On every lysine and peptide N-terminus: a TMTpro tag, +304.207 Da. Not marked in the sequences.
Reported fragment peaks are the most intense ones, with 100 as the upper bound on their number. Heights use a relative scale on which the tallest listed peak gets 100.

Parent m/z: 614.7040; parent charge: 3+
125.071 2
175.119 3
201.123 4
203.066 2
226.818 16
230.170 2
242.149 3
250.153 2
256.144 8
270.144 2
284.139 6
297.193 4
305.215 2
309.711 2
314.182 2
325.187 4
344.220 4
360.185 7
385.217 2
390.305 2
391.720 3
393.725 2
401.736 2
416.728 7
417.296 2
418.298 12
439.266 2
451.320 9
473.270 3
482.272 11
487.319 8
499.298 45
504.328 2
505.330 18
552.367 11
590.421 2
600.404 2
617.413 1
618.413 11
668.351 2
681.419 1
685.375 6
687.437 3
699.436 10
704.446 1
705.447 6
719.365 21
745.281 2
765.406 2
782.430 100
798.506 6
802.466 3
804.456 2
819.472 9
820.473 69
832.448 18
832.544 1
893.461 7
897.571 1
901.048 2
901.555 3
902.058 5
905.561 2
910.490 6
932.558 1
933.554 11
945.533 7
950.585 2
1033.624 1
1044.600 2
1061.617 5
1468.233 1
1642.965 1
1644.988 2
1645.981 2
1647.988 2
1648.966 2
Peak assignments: {"451.32": "y(1)", "552.37": "y(2)", "699.44": "y(3)", "798.51": "y(4)", "897.57": "y(5)", "719.37": "b(5)", "832.45": "b(6)", "945.53": "b(7)", "1044.60": "b(8)", "681.42": "y(3)-H2O", "473.27": "b(2)-H2O", "804.46": "a(6)", "305.22": "tag ion"}
Sequence: ADGNGLLVVFTK [high]
Molecular formula: C72[13C]14H142N16[15N]4O23
Theoretical neutral mass: 1841.0908 Da
Precursor error: -0.3 ppm
Intensity explained: 17%
Bond coverage: 7 of 11
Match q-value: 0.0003
From protein: Uncharacterized protein (Bd3499, Q6MHP1)
Position in protein: 46-57
Taxon: Bdellovibrio bacteriovorus
Observed mass: 1841.090 Da
Order not shown by the fragments: A1-G5
Further peaks fit a co-eluting peptide: LSLSDLQPWPAGVR (3+, m/z 615.02): y(1) 175.12, y(5) 499.30, b(2) 505.33, b(3) 618.41, y(6) 685.38, b(4) 705.45, y(7) 782.43, b(5) 820.47, y(8) 910.49, b(6) 933.55, b(7) 1061.62

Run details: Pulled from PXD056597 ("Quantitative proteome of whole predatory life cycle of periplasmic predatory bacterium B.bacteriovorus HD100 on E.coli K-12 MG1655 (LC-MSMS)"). Taxonomy: Bdellovibrio bacteriovorus HD100. Recorded for this sample: strain: HD100 and K-12 MG1655; material: cell pellet; genotype: wild type; medium: Ca/HEPES buffer. The protease here was trypsin. Instrument of acquisition: Orbitrap Fusion Lumos.